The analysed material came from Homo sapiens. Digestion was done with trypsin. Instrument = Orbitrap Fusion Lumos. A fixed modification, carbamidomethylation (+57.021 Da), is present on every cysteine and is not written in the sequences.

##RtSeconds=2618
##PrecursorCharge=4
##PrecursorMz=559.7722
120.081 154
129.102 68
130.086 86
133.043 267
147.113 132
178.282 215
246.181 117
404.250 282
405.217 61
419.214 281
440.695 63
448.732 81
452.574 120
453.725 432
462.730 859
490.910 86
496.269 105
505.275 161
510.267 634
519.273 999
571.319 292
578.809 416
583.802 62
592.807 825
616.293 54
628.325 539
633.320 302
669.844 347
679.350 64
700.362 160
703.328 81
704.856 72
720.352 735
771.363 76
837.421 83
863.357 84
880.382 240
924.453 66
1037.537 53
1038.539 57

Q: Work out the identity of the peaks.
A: 147.113 y1; 246.181 y2; 404.250 y4; 519.273 y5; 633.320 y6; 720.352 y7; 880.382 y8; 440.695 y8 2+; 571.319 b5; 700.362 b6; 837.421 b7; 419.214 b7 2+; 924.453 b8; 462.730 b8 2+; 1037.537 b9; 592.807 b10 2+; 628.325 b11 2+; 129.102 y1-H2O; 130.086 y1-NH3; 616.293 y6-NH3; 703.328 y7-NH3; 863.357 y8-NH3; 453.725 b8-H2O 2+; 510.267 b9-H2O 2+; 583.802 b10-H2O 2+; 669.844 b12-H2O 2+; 120.081 F immonium; 133.043 C(cam) immonium; 1038.539 b9 13C

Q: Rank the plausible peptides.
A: IRVSDEHSLFATCSNDGTVK
ID confidence: very strong

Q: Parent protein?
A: Phosphoinositide 3-kinase regulatory subunit 4 (PIK3R4, Q99570), residues 999 to 1018.

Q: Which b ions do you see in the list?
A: b5, b6, b7, b8, b9, b10 and b11.

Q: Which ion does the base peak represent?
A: It is y5 at m/z 519.273: the last 5 residues (DGTVK), charge 1+.